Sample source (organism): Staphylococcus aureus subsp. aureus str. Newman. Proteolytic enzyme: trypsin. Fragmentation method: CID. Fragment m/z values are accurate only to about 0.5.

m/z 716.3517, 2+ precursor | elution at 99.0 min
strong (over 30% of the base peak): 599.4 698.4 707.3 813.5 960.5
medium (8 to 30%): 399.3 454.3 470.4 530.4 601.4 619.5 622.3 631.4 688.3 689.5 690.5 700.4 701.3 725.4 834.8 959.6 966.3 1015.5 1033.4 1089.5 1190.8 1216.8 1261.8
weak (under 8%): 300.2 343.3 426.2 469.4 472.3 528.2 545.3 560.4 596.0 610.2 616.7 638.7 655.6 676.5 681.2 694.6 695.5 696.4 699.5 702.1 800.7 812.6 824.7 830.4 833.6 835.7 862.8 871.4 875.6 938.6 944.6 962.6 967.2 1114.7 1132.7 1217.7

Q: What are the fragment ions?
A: y2+ +DR(+10.01) (300.2), y3+ +V (399.3), y4+ +A (470.4), y5+ +E (599.4), y7+ +VD (813.5), y8+ +F (960.5), y9+ +E (1089.5), y9++ (545.3), y10+ +T (1190.8), y10++ (596.0), y11+ +A (1261.8), y11++ (631.4), y12++ +I (688.3), b4+ (343.3), b5+ +E (472.3), b6+ +F (619.5), b8+ +VD (833.6), b9+ +E (962.6), b10+ +A (1033.4), b11+ +V (1132.7), y6-H2O+ (696.4), b5-H2O+ (454.3), b6-H2O+ (601.4), b7-H2O+ (700.4), b9-H2O+ (944.6), b10-H2O+ (1015.5), b11-H2O+ (1114.7), a7+ (690.5), parent-H2O++ (707.3), b7-H2O+ iso1 (701.3)

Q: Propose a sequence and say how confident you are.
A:
#1 GIATEFVDEAVDR(+10.01), probability 99%

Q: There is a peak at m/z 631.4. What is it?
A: The signal at m/z 631.4 corresponds to y11++, namely the last 11 residues (ATEFVDEAVDR), charge 2+.

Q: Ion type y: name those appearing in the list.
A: y2, y3, y4, y5, y7, y8, y9, y10, y11 and y12.

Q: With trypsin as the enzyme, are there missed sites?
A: Zero.